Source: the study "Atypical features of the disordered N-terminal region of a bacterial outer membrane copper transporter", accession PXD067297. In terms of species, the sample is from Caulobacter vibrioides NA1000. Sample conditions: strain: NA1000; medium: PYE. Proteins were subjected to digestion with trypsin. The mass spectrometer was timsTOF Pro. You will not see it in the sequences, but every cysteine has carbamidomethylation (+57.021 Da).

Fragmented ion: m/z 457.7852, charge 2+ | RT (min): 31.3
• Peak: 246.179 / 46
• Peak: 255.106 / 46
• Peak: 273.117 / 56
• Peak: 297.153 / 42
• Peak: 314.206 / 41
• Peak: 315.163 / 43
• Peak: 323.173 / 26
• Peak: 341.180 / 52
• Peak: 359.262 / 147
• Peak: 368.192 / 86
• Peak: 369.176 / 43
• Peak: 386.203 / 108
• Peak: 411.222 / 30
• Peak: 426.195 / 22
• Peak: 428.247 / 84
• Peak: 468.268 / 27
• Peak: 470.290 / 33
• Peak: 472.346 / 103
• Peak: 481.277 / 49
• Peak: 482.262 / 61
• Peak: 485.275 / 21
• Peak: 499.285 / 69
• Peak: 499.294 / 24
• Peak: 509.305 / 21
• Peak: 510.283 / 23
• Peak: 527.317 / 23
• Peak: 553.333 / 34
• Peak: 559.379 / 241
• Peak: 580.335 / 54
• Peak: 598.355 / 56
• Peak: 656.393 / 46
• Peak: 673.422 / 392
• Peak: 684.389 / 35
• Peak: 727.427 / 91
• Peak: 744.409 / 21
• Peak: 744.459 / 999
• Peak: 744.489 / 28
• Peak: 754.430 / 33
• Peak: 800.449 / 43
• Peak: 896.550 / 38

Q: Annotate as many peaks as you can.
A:
mz,ion
744.459,y7
673.422,y6
559.379,y5
359.262,y3
386.203,internal LANS
472.346,y4
727.427,y7-NH3
428.247,internal NSIL
273.117,internal ANS
255.106,internal ANS-H2O
656.393,y6-NH3
246.179,y2
315.163,internal NSI
297.153,internal NSI-H2O
314.206,internal SIL
426.195,b5-NH3

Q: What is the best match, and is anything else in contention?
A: GLANSILVK - 99%

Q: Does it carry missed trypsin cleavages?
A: There are none.